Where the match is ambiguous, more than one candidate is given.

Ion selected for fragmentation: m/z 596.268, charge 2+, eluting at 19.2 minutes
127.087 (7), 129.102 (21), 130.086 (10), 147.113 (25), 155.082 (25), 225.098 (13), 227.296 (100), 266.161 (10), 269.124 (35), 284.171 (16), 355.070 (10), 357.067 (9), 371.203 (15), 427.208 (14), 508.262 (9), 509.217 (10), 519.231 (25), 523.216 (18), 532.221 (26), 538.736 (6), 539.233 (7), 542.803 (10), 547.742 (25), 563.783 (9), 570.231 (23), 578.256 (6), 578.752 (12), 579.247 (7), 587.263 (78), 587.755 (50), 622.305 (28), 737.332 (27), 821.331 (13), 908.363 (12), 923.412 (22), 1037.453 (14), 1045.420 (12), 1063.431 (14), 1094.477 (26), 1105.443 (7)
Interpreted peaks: {"y1 +K": 147.113, "y2 +H": 284.171, "y3 +S": 371.203, "y4 +H": 508.262, "y5 +N": 622.305, "y6 +D": 737.332, "y7 +W": 923.412, "y8 +N": 1037.453, "y8 2+": 519.231, "y9 +G": 1094.477, "y9 2+": 547.742, "b2 +PG": 155.082, "b3 +N": 269.124, "b5 +WD": 570.231, "b7 +NH": 821.331, "b8 +S": 908.363, "b9 +H": 1045.420, "b9 2+": 523.216, "y1-H2O": 129.102, "y1-NH3": 130.086, "y2-H2O": 266.161, "y9-H2O 2+": 538.736, "y9-NH3 2+": 539.233, "a2": 127.087, "precursor-H2O 2+": 587.263, "precursor-NH3 2+": 587.755, "int. HS": 225.098}
Match: PGNWDNHSHK [99%]
Formula: C51H70N18O16
Monoisotopic mass: 1190.5217 Da
Explained intensity: 71%
Backbone bonds with an ion: 9 of 9
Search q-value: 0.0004
Taxon: Homo sapiens
Observed mass: 1190.521 Da
Cleavage: one end was not made by the enzyme
Order not shown by the fragments: none

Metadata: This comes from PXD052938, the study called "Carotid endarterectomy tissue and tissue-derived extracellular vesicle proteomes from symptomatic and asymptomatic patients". In terms of species, the sample is from Homo sapiens. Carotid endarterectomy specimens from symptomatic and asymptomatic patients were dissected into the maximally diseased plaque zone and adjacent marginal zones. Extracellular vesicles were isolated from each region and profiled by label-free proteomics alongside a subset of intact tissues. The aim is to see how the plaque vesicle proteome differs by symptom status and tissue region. The peptides result from digestion with trypsin. Fragmentation was carried out by HCD, with Orbitrap Exploris 480 as the instrument.